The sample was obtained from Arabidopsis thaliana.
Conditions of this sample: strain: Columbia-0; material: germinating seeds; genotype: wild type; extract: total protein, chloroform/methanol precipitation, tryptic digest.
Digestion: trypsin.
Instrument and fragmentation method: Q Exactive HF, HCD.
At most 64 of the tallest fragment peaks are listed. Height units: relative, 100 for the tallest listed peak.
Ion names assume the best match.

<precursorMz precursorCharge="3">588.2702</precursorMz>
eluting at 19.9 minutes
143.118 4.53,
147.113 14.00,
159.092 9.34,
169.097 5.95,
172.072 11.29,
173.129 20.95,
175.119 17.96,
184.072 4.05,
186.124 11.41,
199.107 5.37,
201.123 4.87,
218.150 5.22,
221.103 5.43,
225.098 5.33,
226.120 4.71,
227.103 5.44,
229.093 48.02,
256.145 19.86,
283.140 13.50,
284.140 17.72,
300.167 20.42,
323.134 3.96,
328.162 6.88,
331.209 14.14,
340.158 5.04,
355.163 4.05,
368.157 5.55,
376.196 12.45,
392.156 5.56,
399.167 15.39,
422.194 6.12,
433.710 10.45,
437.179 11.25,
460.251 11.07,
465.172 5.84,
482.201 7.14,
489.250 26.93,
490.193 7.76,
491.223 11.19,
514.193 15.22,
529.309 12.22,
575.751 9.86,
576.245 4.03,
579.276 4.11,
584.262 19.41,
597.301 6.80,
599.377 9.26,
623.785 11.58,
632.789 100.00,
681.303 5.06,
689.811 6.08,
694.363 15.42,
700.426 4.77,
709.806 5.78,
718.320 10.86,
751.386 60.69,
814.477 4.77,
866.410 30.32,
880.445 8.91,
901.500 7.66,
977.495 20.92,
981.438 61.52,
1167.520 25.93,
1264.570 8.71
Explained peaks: 175.119 -> y1; 331.209 -> y3; 460.251 -> y4; 694.363 -> y6; 751.386 -> y7; 376.196 -> y7(2+); 866.410 -> y8; 433.710 -> y8(2+); 981.438 -> y9; 491.223 -> y9(2+); 1167.520 -> y10; 584.262 -> y10(2+); 1264.570 -> y11; 632.789 -> y11(2+); 689.811 -> y12(2+); 718.320 -> y13(2+); 229.093 -> b3; 328.162 -> b4; 575.751 -> y10-NH3(2+); 623.785 -> y11-H2O(2+); 681.303 -> y12-NH3(2+); 709.806 -> y13-NH3(2+); 368.157 -> b5-NH3; 482.201 -> b6-NH3; 300.167 -> a4; 172.072 -> internal-GN; 256.145 -> internal-PW-CO; 284.140 -> internal-PW; 399.167 -> internal-PWD; 514.193 -> internal-PWDD; 159.092 -> immonium W
Call: GGNVGNPWDDGPHEGVR
ID confidence: 99%
Modifications: none | Molecular formula: C74H107N25O26 | Bonds covered: 12 of 16 | Precursor neutral mass: 1761.789 Da | Stretches of unproven order: G1-N3, P12-H13, G15-V16